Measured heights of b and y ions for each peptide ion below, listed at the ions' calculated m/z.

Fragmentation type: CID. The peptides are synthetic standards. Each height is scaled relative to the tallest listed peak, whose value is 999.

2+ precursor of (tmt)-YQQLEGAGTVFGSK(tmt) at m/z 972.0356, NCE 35
(376.28,539) [y1]
(393.23,210) [b1]
(463.31,130) [y2]
(520.33,370) [y3]
(521.29,320) [b2]
(647.86,10) [y11^2+]
(649.35,569) [b3]
(667.40,669) [y4]
(711.89,120) [y12^2+]
(762.43,500) [b4]
(766.47,280) [y5]
(775.92,60) [y13^2+]
(867.51,220) [y6]
(891.48,999) [b5]
(924.54,619) [y7]
(948.50,430) [b6]
(995.57,180) [y8]
(1019.54,440) [b7]
(1052.59,929) [y9]
(1076.56,260) [b8]
(1177.61,240) [b9]
(1181.64,519) [y10]
(1276.67,320) [b10]
(1294.72,350) [y11]
(1422.78,240) [y12]
(1423.74,340) [b11]
(1480.76,80) [b12]
(1550.84,200) [y13]
(1567.80,220) [b13]

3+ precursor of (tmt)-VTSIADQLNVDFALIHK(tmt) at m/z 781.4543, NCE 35
(257.17,87) [y2^2+]
(313.71,43) [y3^2+]
(329.24,76) [b1]
(370.26,43) [y4^2+]
(376.28,348) [y1]
(405.77,33) [y5^2+]
(430.29,76) [b2]
(479.31,141) [y6^2+]
(513.33,999) [y2]
(517.32,54) [b3]
(536.82,33) [y7^2+]
(626.42,510) [y3]
(630.40,239) [b4]
(643.38,54) [y9^2+]
(699.92,22) [y10^2+]
(701.44,293) [b5]
(739.50,293) [y4]
(763.95,109) [y11^2+]
(810.54,163) [y5]
(816.47,239) [b6]
(821.46,22) [y12^2+]
(856.98,54) [y13^2+]
(913.52,22) [y14^2+]
(944.53,282) [b7]
(957.61,141) [y6]
(984.04,217) [b16^2+]
(1007.56,87) [y16^2+]
(1057.61,239) [b8]
(1072.64,206) [y7]
(1171.65,141) [b9]
(1270.72,76) [b10]
(1285.75,54) [y9]
(1385.75,98) [b11]
(1532.82,22) [b12]
(1603.85,33) [b13]
(1716.94,22) [b14]
(1830.02,33) [b15]

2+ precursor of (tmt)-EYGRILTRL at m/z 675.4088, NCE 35
(359.21,139) [b1]
(368.20,23) [b4^2+]
(389.25,12) [y3]
(481.29,12) [b6^2+]
(496.31,407) [y8^2+]
(502.33,46) [y4]
(522.28,35) [b2]
(531.81,58) [b7^2+]
(579.30,116) [b3]
(609.86,999) [b8^2+]
(615.42,70) [y5]
(735.40,58) [b4]
(828.54,12) [y7]
(961.57,23) [b6]
(991.60,93) [y8]
(1062.61,46) [b7]

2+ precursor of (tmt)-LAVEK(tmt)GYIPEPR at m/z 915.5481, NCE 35
(272.17,413) [y2]
(343.25,138) [b1]
(401.21,17) [y3]
(414.29,224) [b2]
(498.27,396) [y4]
(513.36,190) [b3]
(528.84,69) [b6^2+]
(594.85,310) [y8^2+]
(610.38,258) [b7^2+]
(611.35,155) [y5]
(642.40,258) [b4]
(659.37,69) [y9^2+]
(666.92,344) [b8^2+]
(708.91,86) [y10^2+]
(715.44,17) [b9^2+]
(744.42,155) [y11^2+]
(774.41,103) [y6]
(779.97,258) [b10^2+]
(828.49,103) [b11^2+]
(831.44,310) [y7]
(999.66,224) [b5]
(1056.68,138) [b6]
(1188.69,362) [y8]
(1219.75,586) [b7]
(1317.74,207) [y9]
(1332.83,930) [b8]
(1416.80,190) [y10]
(1429.88,17) [b9]
(1487.84,293) [y11]
(1558.92,999) [b10]
(1655.98,69) [b11]

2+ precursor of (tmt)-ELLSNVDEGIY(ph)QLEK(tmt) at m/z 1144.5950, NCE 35
(359.21,100) [b1]
(376.28,150) [y1]
(472.30,150) [b2]
(505.32,100) [y2]
(585.38,280) [b3]
(618.40,100) [y3]
(644.82,20) [y8^2+]
(672.41,130) [b4]
(746.46,60) [y4]
(751.87,40) [y10^2+]
(786.46,250) [b5]
(852.41,10) [y12^2+]
(885.52,310) [b6]
(965.49,30) [y14^2+]
(989.49,240) [y5]
(1000.55,999) [b7]
(1102.57,90) [y6]
(1129.59,270) [b8]
(1159.60,360) [y7]
(1186.62,100) [b9]
(1288.64,160) [y8]
(1299.70,170) [b10]
(1403.67,300) [y9]
(1502.73,160) [y10]
(1542.73,40) [b11]
(1616.78,80) [y11]
(1670.79,50) [b12]
(1703.81,180) [y12]
(1783.87,50) [b13]
(1816.89,70) [y13]
(1912.91,120) [b14]
(1929.98,70) [y14]

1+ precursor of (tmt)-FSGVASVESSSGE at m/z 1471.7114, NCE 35
(464.27,70) [b2]
(521.29,240) [b3]
(620.36,480) [b4]
(691.40,539) [b5]
(778.43,539) [b6]
(852.36,10) [y9]
(877.50,360) [b7]
(1006.54,999) [b8]
(1008.45,10) [y11]
(1093.57,410) [b9]
(1095.48,20) [y12]
(1180.60,240) [b10]
(1267.64,240) [b11]
(1324.66,200) [b12]

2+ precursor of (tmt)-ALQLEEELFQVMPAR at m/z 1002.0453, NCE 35
(301.21,280) [b1]
(343.21,210) [y3]
(414.29,450) [b2]
(474.25,320) [y4]
(542.35,999) [b3]
(573.32,160) [y5]
(610.31,20) [y10^2+]
(655.43,549) [b4]
(674.83,70) [y11^2+]
(701.38,310) [y6]
(731.37,10) [y12^2+]
(784.48,799) [b5]
(795.40,20) [y13^2+]
(848.44,490) [y7]
(851.95,20) [y14^2+]
(913.52,629) [b6]
(961.53,859) [y8]
(1042.56,969) [b7]
(1090.57,629) [y9]
(1155.65,639) [b8]
(1219.61,849) [y10]
(1302.71,370) [b9]
(1348.66,899) [y11]
(1430.77,370) [b10]
(1461.74,709) [y12]
(1529.84,450) [b11]
(1589.80,330) [y13]
(1660.88,260) [b12]
(1702.88,490) [y14]
(1828.97,100) [b14]

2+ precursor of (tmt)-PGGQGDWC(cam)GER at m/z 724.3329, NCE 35
(361.18,20) [y3]
(384.24,30) [b2]
(441.27,40) [b3]
(504.20,30) [y8^2+]
(521.21,30) [y4]
(569.32,80) [b4]
(626.35,40) [b5]
(707.29,999) [y5]
(741.37,969) [b6]
(822.32,20) [y6]
(879.34,50) [y7]
(927.45,90) [b7]
(1007.40,20) [y8]
(1064.42,40) [y9]
(1087.48,80) [b8]
(1121.44,40) [y10]
(1144.50,30) [b9]
(1273.55,150) [b10]

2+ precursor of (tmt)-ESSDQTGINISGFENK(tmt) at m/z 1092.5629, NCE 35
(359.21,80) [b1]
(376.28,70) [y1]
(446.24,70) [b2]
(490.32,190) [y2]
(533.28,50) [b3]
(619.36,110) [y3]
(648.30,999) [b4]
(766.43,110) [y4]
(776.36,200) [b5]
(823.45,330) [y5]
(877.41,220) [b6]
(910.48,669) [y6]
(913.46,20) [y15^2+]
(934.43,190) [b7]
(1023.57,180) [y7]
(1047.52,280) [b8]
(1137.61,450) [y8]
(1161.56,290) [b9]
(1250.69,70) [y9]
(1274.64,310) [b10]
(1307.72,300) [y10]
(1361.67,90) [b11]
(1408.76,190) [y11]
(1418.70,60) [b12]
(1536.82,350) [y12]
(1565.76,70) [b13]
(1651.85,30) [y13]
(1694.81,140) [b14]
(1738.88,50) [y14]
(1808.85,60) [b15]
(1825.91,40) [y15]

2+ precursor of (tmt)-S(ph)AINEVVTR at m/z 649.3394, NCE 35
(276.17,100) [y2]
(302.18,10) [y5^2+]
(359.20,50) [y6^2+]
(375.24,200) [y3]
(397.17,410) [b1]
(451.26,20) [y8^2+]
(468.21,80) [b2]
(474.30,749) [y4]
(581.29,480) [b3]
(603.35,330) [y5]
(695.33,180) [b4]
(717.39,559) [y6]
(824.38,749) [b5]
(830.47,370) [y7]
(901.51,999) [y8]
(923.44,460) [b6]
(1022.51,260) [b7]
(1123.56,80) [b8]

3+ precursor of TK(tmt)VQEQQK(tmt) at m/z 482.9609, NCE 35
(230.16,156) [b2^2+]
(252.67,135) [y2^2+]
(279.69,42) [b3^2+]
(316.70,156) [y3^2+]
(343.72,208) [b4^2+]
(376.28,999) [y1]
(381.22,166) [y4^2+]
(408.24,323) [b5^2+]
(445.25,270) [y5^2+]
(459.31,562) [b2]
(472.27,635) [b6^2+]
(494.78,114) [y6^2+]
(504.33,864) [y2]
(536.30,291) [b7^2+]
(558.38,385) [b3]
(632.39,406) [y3]
(673.41,21) [y7^2+]
(686.44,333) [b4]
(761.44,291) [y4]
(815.48,166) [b5]
(889.49,21) [y5]
(943.54,42) [b6]

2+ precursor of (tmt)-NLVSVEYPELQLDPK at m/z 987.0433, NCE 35
(344.21,50) [b1]
(359.19,10) [y3]
(457.30,130) [b2]
(470.26,20) [y8^2+]
(472.28,30) [y4]
(556.37,150) [b3]
(600.34,30) [y5]
(643.40,140) [b4]
(713.42,60) [y6]
(742.47,110) [b5]
(758.90,30) [y13^2+]
(815.44,40) [y14^2+]
(842.46,20) [y7]
(871.51,270) [b6]
(939.51,120) [y8]
(1034.57,410) [b7]
(1102.58,130) [y9]
(1231.62,100) [y10]
(1260.67,90) [b9]
(1330.69,70) [y11]
(1373.75,80) [b10]
(1417.72,140) [y12]
(1501.81,120) [b11]
(1516.79,50) [y13]
(1614.89,60) [b12]
(1629.87,30) [y14]
(1729.92,999) [b13]

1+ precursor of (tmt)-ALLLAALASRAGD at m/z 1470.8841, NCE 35
(414.29,50) [b2]
(505.24,20) [y5]
(527.38,350) [b3]
(576.27,20) [y6]
(640.46,539) [b4]
(689.36,20) [y7]
(711.50,729) [b5]
(760.39,30) [y8]
(782.53,999) [b6]
(831.43,50) [y9]
(895.62,669) [b7]
(944.52,50) [y10]
(966.65,539) [b8]
(1053.69,130) [b9]
(1057.60,50) [y11]
(1170.68,50) [y12]
(1209.79,350) [b10]
(1280.83,80) [b11]
(1337.85,460) [b12]